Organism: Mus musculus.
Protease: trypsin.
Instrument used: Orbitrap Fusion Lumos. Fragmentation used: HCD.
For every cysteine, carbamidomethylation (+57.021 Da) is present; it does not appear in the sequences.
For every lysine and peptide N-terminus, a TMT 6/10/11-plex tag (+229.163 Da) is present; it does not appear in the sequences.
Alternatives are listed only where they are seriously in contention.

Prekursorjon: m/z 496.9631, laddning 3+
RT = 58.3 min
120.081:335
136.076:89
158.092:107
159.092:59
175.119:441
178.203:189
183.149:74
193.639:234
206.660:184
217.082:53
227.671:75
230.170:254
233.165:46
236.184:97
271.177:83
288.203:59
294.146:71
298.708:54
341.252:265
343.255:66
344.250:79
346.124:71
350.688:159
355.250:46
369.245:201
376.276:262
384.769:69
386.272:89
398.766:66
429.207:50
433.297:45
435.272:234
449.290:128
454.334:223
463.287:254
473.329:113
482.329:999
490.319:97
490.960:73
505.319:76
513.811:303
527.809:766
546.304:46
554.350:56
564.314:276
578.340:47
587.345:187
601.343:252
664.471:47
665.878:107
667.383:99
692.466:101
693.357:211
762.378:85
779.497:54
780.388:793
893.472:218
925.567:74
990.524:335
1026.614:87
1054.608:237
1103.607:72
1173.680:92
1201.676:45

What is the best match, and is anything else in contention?
RIPLSEEFLR
Certainty: 99%
Alternative assignments: none close

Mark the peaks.
m/z 120.08: immonium F
m/z 158.09: y_1-NH3
m/z 175.12: y_1
m/z 193.64: b_1++
m/z 217.08: SE internal
m/z 230.17: cleaved tag
m/z 271.18: y_2-NH3
m/z 288.20: y_2
m/z 298.71: b_3++
m/z 346.12: SEE internal
m/z 355.25: b_4++
m/z 386.27: b_1
m/z 398.77: b_5++
m/z 435.27: y_3
m/z 463.29: b_6++
m/z 482.33: b_2-NH3
m/z 490.96: p-H2O+++
m/z 527.81: b_7++
m/z 546.30: y_4-H2O
m/z 564.31: y_4
m/z 601.34: b_8++
m/z 692.47: b_4-NH3
m/z 693.36: y_5
m/z 762.38: y_6-H2O
m/z 779.50: b_5-NH3
m/z 780.39: y_6
m/z 893.47: y_7
m/z 925.57: b_6
m/z 990.52: y_8
m/z 1026.61: a_7
m/z 1054.61: b_7
m/z 1103.61: y_9
m/z 1173.68: a_8
m/z 1201.68: b_8

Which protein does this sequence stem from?
Aldehyde oxidase 1 (Aox1, O54754), residues 388 to 397.